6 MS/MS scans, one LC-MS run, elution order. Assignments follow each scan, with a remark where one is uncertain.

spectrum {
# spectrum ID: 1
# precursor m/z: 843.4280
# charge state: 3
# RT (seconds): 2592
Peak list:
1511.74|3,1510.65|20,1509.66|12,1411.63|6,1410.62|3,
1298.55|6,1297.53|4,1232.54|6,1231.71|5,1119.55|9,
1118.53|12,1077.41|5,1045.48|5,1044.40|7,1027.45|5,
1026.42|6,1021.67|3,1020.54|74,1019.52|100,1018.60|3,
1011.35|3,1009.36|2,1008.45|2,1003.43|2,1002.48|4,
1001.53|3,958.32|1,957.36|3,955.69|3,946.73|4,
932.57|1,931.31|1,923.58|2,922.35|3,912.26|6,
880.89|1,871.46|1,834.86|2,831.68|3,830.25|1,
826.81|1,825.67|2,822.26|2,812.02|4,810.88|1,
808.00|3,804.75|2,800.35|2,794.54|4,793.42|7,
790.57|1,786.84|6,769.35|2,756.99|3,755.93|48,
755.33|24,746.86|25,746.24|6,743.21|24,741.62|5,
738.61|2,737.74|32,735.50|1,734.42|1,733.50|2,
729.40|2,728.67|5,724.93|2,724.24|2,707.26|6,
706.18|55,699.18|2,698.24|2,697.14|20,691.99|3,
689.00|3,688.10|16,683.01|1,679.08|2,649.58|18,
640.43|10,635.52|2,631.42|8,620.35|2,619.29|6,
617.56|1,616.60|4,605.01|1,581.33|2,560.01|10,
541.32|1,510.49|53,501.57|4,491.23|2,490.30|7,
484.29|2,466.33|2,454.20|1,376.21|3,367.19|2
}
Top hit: NDHLTSTTSSPGVIVPESSENK(+229.16)
Conf.: 0.99
Modifications: a TMT 6/10/11-plex tag on K22 | Calculated monoisotopic mass: 2527.2605 Da | Precursor error: +0.7 ppm | Matched intensity: 64% | Bonds covered: 10 of 21
Annotation:
| m/z | ion |
|---|---|
| 376.21 | y1 |
| 490.30 | y2 |
| 619.29 | y3 |
| 793.42 | y5 |
| 1019.52 | y7 |
| 510.49 | y7^2 |
| 1118.53 | y8 |
| 560.01 | y8^2 |
| 1231.71 | y9 |
| 743.21 | y12^2 |
| 581.33 | b5 |
| 957.36 | b9 |
| 1044.40 | b10 |
| 1297.53 | b13 |
| 649.58 | b13^2 |
| 1410.62 | b14 |
| 1509.66 | b15 |
| 755.33 | b15^2 |
| 1001.53 | y7-H2O |
| 1002.48 | y7-NH3 |
| 1026.42 | b10-H2O |
| 640.43 | b13-H2O^2 |
| 697.14 | b14-H2O^2 or b14-NH3^2 |
| 706.18 | b14^2 or y4 |
| 746.86 | b15-NH3^2 or b15-H2O^2 |
| 491.23 | y2 M+1 |
| 620.35 | y3 M+1 |
| 794.54 | y5 M+1 |
| 958.32 | b9 M+1 |
| 1003.43 | y7-NH3 M+1 |
| 1020.54 | y7 M+1 |
| 1045.48 | b10 M+1 |
| 1119.55 | y8 M+1 |

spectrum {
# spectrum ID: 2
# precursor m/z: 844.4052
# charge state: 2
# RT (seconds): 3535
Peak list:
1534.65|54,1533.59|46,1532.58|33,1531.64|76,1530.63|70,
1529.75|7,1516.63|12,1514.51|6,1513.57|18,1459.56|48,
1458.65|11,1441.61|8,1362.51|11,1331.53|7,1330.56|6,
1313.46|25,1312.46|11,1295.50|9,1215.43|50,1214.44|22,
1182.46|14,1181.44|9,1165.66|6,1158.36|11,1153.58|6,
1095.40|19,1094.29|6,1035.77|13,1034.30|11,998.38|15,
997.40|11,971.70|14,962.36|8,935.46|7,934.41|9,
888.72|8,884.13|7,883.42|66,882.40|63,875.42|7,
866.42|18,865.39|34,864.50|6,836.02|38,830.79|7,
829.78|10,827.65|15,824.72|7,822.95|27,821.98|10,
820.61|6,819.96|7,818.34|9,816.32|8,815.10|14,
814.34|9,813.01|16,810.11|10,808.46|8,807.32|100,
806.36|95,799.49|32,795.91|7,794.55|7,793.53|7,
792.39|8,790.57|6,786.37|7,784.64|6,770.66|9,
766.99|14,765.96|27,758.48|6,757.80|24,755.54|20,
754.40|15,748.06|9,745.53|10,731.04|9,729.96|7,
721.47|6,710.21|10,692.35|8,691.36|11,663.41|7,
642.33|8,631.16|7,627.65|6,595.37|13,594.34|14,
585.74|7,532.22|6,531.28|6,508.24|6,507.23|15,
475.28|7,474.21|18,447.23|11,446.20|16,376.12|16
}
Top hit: (+229.16)-PFGC(+57.02)DQC(+57.02)SMK(+229.16)
Conf.: 0.99
Modifications: a TMT 6/10/11-plex tag on the N-terminus, carbamidomethylation on C4, carbamidomethylation on C7 and a TMT 6/10/11-plex tag on K10 | Calculated monoisotopic mass: 1686.7934 Da | Precursor error: +1.5 ppm | Matched intensity: 25% | Bonds covered: 8 of 9
Annotation:
| m/z | ion |
|---|---|
| 376.12 | y1 |
| 507.23 | y2 |
| 594.34 | y3 |
| 754.40 | y4 |
| 882.40 | y5 |
| 997.40 | y6 |
| 1214.44 | y8 |
| 474.21 | b2 |
| 531.28 | b3 |
| 691.36 | b4 |
| 806.36 | b5 |
| 934.41 | b6 |
| 1094.29 | b7 |
| 1181.44 | b8 |
| 1312.46 | b9 |
| 864.50 | y5-H2O |
| 865.39 | y5-NH3 |
| 1295.50 | b9-NH3 |
| 446.20 | a2 |
| 663.41 | a4 |
| 475.28 | b2 M+1 |
| 508.24 | y2 M+1 |
| 866.42 | y5-NH3 M+1 |
| 935.46 | b6 M+1 |

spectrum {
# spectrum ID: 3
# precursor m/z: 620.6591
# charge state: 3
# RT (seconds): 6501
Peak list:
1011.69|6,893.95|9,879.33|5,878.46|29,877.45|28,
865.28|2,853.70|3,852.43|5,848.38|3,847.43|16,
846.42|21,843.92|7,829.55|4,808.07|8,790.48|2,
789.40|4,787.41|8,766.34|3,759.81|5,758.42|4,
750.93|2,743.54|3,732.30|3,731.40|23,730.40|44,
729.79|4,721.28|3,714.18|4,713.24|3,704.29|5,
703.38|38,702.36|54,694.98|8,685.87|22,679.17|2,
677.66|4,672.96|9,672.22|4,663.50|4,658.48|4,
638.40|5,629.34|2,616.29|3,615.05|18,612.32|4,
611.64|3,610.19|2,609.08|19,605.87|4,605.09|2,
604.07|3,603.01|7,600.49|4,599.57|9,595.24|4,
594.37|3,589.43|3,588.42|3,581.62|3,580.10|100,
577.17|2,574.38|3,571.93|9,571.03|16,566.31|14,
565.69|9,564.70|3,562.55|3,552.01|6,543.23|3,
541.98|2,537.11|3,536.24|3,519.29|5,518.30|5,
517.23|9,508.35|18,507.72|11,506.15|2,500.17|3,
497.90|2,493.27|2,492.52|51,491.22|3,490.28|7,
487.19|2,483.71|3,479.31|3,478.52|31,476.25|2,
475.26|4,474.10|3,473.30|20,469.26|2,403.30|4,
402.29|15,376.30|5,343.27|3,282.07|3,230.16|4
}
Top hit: (+229.16)-IFPDSGHFNVDNIR
Conf.: 0.99
Modifications: a TMT 6/10/11-plex tag on the N-terminus | Calculated monoisotopic mass: 1858.9529 Da | Precursor error: +1.4 ppm | Matched intensity: 47% | Bonds covered: 9 of 13
Annotation:
| m/z | ion |
|---|---|
| 402.29 | y3 |
| 517.23 | y4 |
| 730.40 | y6 |
| 877.45 | y7 |
| 507.72 | y8^2 |
| 580.10 | y10^2 |
| 685.87 | y12^2 |
| 343.27 | b1 |
| 490.28 | b2 |
| 702.36 | b4 |
| 789.40 | b5 |
| 846.42 | b6 |
| 492.52 | b7^2 |
| 565.69 | b8^2 |
| 473.30 | b2-NH3 |
| 403.30 | y3 M+1 |
| 491.22 | b2 M+1 |
| 731.40 | y6 M+1 |
| 790.48 | b5 M+1 |

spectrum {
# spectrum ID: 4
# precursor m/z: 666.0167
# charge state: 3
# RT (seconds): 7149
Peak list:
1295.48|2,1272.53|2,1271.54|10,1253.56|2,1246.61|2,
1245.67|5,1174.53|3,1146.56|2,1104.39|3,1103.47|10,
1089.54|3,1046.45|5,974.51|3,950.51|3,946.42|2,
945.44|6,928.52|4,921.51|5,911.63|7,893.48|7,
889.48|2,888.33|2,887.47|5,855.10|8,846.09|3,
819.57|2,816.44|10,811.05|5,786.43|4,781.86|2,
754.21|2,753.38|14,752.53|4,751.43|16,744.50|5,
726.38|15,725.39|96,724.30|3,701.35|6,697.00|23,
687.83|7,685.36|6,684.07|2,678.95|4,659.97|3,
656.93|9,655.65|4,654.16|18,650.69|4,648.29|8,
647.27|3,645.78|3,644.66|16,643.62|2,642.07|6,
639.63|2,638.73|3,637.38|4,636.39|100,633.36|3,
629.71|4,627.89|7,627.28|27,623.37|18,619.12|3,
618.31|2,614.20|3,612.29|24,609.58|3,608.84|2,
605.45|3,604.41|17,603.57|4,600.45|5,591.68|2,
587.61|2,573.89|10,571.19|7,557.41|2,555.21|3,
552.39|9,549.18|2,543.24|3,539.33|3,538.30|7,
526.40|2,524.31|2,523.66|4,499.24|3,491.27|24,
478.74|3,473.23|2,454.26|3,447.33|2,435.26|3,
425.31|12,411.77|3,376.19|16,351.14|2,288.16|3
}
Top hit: (+229.16)-GD(-18.01)DLLPAGTEDYIHIR
Conf.: 0.45
Other possibilities: (+229.16)-GDD(-18.01)LLPAGTEDYIHIR (0.45)
The peaks do not settle the modification site.
Annotation, taking the likeliest candidate:
| m/z | ion |
|---|---|
| 288.16 | y2 |
| 425.31 | y3 |
| 538.30 | y4 |
| 701.35 | y5 |
| 816.44 | y6 |
| 945.44 | y7 |
| 1046.45 | y8 |
| 1103.47 | y9 |
| 552.39 | y9^2 |
| 1174.53 | y10 |
| 1271.54 | y11 |
| 636.39 | y11^2 |
| 499.24 | b3 |
| 612.29 | b4 |
| 725.39 | b5 |
| 893.48 | b7 |
| 950.51 | b8 |
| 855.10 | b14^2 |
| 627.28 | y11-H2O^2 |
| 539.33 | y4 M+1 |
| 726.38 | b5 M+1 |
| 946.42 | y7 M+1 |
| 1104.39 | y9 M+1 |
| 1272.53 | y11 M+1 |

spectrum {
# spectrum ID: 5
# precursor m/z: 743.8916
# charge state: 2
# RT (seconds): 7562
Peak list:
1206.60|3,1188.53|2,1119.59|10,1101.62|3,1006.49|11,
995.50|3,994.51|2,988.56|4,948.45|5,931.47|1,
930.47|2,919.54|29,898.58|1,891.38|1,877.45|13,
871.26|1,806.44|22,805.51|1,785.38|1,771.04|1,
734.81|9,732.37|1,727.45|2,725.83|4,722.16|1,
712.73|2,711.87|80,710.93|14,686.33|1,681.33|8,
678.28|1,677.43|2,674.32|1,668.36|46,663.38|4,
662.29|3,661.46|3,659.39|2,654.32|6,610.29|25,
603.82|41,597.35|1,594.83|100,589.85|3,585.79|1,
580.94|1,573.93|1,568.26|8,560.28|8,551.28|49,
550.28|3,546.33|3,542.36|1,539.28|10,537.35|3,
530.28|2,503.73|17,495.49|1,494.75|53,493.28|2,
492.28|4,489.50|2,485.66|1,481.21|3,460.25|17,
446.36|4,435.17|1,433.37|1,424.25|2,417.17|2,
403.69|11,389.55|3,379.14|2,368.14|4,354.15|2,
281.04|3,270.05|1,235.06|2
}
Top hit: (+229.16)-GHDAPVLSLSFD
Conf.: 0.99
Modifications: a TMT 6/10/11-plex tag on the N-terminus | Calculated monoisotopic mass: 1485.7666 Da | Precursor error: +1.3 ppm | Matched intensity: 74% | Bonds covered: 8 of 11
Annotation:
| m/z | ion |
|---|---|
| 281.04 | y2 |
| 368.14 | y3 |
| 481.21 | y4 |
| 568.26 | y5 |
| 681.33 | y6 |
| 877.45 | y8 |
| 948.45 | y9 |
| 539.28 | b3 |
| 610.29 | b4 |
| 806.44 | b6 |
| 403.69 | b6^2 |
| 919.54 | b7 |
| 460.25 | b7^2 |
| 1006.49 | b8 |
| 503.73 | b8^2 |
| 1119.59 | b9 |
| 560.28 | b9^2 |
| 1206.60 | b10 |
| 603.82 | b10^2 |
| 677.43 | b11^2 |
| 550.28 | y5-H2O |
| 663.38 | y6-H2O |
| 988.56 | b8-H2O |
| 494.75 | b8-H2O^2 |
| 1101.62 | b9-H2O |
| 594.83 | b10-H2O^2 |
| 668.36 | b11-H2O^2 |
| 551.28 | b9-H2O^2 or y5-NH3 |
| 734.81 | p-H2O^2 |

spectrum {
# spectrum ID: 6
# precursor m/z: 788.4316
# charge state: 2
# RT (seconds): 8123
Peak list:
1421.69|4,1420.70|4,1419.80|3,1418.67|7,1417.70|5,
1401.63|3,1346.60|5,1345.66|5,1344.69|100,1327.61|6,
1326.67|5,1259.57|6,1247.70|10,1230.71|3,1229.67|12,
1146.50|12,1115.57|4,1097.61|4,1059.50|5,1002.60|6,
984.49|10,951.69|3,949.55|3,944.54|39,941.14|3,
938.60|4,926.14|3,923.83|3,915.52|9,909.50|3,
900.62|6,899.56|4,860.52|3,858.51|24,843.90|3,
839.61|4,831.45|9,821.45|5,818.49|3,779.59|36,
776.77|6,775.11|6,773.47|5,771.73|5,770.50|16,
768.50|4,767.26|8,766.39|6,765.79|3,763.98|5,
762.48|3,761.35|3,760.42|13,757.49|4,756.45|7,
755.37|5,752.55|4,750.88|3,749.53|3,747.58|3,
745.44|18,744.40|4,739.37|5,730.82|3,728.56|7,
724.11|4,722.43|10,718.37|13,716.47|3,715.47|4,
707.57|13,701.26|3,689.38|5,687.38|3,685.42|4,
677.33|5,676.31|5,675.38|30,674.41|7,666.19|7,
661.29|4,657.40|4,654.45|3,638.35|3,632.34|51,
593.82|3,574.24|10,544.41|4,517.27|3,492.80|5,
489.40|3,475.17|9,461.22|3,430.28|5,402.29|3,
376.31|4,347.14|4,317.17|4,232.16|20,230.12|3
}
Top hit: (+229.16)-SISDLIGSLNN(+0.98)GR
Conf.: 0.99
Modifications: a TMT 6/10/11-plex tag on the N-terminus and deamidation on N11 | Calculated monoisotopic mass: 1574.8467 Da | Precursor error: +1.2 ppm | Matched intensity: 54% | Bonds covered: 11 of 12
Annotation:
| m/z | ion |
|---|---|
| 232.16 | y2 |
| 347.14 | y3 |
| 461.22 | y4 |
| 574.24 | y5 |
| 661.29 | y6 |
| 718.37 | y7 |
| 831.45 | y8 |
| 944.54 | y9 |
| 1059.50 | y10 |
| 1146.50 | y11 |
| 1259.57 | y12 |
| 317.17 | b1 |
| 430.28 | b2 |
| 517.27 | b3 |
| 632.34 | b4 |
| 745.44 | b5 |
| 858.51 | b6 |
| 915.52 | b7 |
| 1002.60 | b8 |
| 1115.57 | b9 |
| 1229.67 | b10 |
| 1344.69 | b11 |
| 984.49 | b8-H2O |
| 1097.61 | b9-H2O |
| 1326.67 | b11-H2O |
| 1327.61 | b11-NH3 |
| 402.29 | a2 |
| 489.40 | a3 |
| 779.59 | p-H2O^2 |
| 1230.71 | b10 M+1 |
| 1345.66 | b11 M+1 |

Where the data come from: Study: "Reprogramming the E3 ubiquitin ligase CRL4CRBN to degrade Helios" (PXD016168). Derived from Homo sapiens. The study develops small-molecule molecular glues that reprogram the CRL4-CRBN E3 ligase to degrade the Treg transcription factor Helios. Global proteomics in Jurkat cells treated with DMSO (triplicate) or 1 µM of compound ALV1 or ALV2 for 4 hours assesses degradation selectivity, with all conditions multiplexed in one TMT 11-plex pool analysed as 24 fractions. Experimental condition: run type: fraction series; strain: Jurkat; material: cells; health: T-cell acute lymphoblastic leukemia cell line; time: 4 hours; tmt channels: vehicle (DMSO) x3, ALV1 1 µM, ALV2 1 µM; fraction: 5. The digestion used trypsin. For these measurements the instrument was Orbitrap Fusion Lumos and fragmentation was done by CID. Fragment m/z values are accurate only to about 0.5.